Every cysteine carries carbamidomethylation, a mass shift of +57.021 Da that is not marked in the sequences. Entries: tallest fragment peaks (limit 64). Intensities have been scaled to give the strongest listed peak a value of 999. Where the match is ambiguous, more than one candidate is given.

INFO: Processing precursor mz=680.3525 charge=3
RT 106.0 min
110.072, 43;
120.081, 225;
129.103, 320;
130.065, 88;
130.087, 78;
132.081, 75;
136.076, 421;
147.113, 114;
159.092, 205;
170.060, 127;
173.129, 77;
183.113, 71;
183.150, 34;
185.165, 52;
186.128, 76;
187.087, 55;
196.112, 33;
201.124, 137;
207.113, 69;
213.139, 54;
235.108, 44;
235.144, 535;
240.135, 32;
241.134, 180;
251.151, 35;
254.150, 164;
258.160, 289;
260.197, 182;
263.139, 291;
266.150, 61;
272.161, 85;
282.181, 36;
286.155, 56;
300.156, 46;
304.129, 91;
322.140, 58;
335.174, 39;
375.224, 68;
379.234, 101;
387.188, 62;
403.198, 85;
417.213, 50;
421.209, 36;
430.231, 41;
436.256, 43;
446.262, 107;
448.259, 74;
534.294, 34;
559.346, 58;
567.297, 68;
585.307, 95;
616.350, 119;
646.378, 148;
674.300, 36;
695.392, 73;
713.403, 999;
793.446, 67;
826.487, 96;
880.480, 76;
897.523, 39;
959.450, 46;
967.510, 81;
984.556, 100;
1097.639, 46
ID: WVTAKEEDLSSFSIADLK, 99%
Formula: C92H143N21O31; Calculated monoisotopic mass: 2038.0259 Da; Matched intensity: 36%; Cleavages seen: 11 of 17; Protein match: Leukotriene A-4 hydrolase (Lta4h, P24527); Location: 476-493; Protein's organism: Mus musculus; Observed mass: 2038.036 Da; Order not fixed by the main ion series: W1-V2, T3-D8
Peak labels: 129.10 [y(1)-H2O], 258.16 [a(2)], 120.08 [Imm-F], 159.09 [Imm-W], 260.20 [y(2)], 254.15 [int VTA-H2O], 646.38 [y(6)], 147.11 [y(1)], 446.26 [y(4)], 304.13 [int SSF-H2O], 272.16 [int VTA], 967.51 [y(9)], 130.09 [y(1)-NH3], 880.48 [y(8)], 375.22 [y(3)], 793.45 [y(7)], 387.19 [int KEE], 559.35 [y(5)], 322.14 [int SSF], 286.16 [b(2)], 300.16 [int IAD], 959.45 [b(8)], 430.23 [int TAKE]
Likely interfering peptide: YVISAIPPALGMK, 2+, precursor 680.39. Ions: 263.14 [b(2)], 335.17 [y(3)], 448.26 [y(4)], 534.29 [b(5)], 616.35 [y(6)], 713.40 [y(7)], 826.49 [y(8)], 897.52 [y(9)], 984.56 [y(10)], 1097.64 [y(11)]

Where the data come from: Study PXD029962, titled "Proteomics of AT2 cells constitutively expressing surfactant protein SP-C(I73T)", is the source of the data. Sample from Mus musculus. Proteolytic enzyme: trypsin. Acquisition: HCD on Q Exactive HF.